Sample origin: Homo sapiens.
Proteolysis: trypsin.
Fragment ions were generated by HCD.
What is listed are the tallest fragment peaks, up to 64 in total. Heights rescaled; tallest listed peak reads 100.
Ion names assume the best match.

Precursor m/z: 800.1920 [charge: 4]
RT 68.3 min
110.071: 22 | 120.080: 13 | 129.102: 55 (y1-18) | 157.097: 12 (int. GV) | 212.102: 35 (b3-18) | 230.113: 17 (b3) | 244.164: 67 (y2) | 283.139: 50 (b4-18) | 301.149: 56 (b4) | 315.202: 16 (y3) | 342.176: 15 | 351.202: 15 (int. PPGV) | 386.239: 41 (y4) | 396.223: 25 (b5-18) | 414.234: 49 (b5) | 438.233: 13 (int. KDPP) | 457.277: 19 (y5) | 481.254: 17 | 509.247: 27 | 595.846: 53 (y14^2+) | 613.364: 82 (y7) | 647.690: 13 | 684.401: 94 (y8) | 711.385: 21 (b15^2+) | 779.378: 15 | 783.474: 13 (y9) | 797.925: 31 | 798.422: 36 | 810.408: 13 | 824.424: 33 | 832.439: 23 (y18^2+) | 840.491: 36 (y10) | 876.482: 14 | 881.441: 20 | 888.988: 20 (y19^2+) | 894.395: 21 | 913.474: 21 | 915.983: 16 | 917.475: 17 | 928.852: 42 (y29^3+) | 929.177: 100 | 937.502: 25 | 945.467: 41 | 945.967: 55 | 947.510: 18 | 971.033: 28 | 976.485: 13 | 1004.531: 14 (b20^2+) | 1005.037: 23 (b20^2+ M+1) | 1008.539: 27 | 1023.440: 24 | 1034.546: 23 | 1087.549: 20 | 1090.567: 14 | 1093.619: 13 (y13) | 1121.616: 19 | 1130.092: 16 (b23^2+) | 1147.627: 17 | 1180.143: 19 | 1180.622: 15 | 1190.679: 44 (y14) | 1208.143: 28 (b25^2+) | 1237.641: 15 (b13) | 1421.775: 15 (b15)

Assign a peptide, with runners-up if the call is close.
GATALPLRTPSGDLAITEKDPPGVGVAGVAAAPK 0.99

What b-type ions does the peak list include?
b3, b4, b5, b13, b15, b20, b23 and b25.

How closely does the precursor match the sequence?
The calculated m/z equals 800.1937; accordingly, the error equals -2.1 ppm.